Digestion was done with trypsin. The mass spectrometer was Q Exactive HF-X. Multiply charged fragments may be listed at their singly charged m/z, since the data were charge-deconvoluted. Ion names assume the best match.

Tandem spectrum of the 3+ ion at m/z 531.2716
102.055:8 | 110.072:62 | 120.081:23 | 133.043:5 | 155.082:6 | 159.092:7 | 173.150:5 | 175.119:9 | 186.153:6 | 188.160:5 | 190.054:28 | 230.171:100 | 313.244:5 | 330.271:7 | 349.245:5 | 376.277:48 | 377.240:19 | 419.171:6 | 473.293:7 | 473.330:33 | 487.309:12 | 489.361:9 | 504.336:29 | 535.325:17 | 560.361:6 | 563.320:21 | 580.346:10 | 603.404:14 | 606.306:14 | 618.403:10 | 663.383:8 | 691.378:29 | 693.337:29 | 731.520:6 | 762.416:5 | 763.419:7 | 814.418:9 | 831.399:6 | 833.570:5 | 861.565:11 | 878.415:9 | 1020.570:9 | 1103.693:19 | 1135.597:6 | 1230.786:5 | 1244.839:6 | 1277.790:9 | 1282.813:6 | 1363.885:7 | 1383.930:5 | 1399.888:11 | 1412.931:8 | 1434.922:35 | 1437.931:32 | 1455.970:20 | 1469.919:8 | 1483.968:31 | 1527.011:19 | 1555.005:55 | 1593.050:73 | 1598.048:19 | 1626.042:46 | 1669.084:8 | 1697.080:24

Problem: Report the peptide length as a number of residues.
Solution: Its length is 11 residues.

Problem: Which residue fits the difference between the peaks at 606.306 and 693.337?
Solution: The gap amounts to 87.031; the matching residue is serine (S) at residue mass 87.032.

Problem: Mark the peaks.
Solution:
175.119	y1
606.306	y5
693.337	y6
377.240	b1
563.320	b2
691.378	b3
762.416	b4
419.171	y3-NH3
349.245	a1
535.325	a2
663.383	a3
110.072	imm. H
120.081	imm. F
133.043	imm. C(cam)
159.092	imm. W
230.171	cleaved tag

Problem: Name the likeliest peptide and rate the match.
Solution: (tmt)-FWQAHSGIC(cam)TR
Match probability: 99%
Other possibilities: none close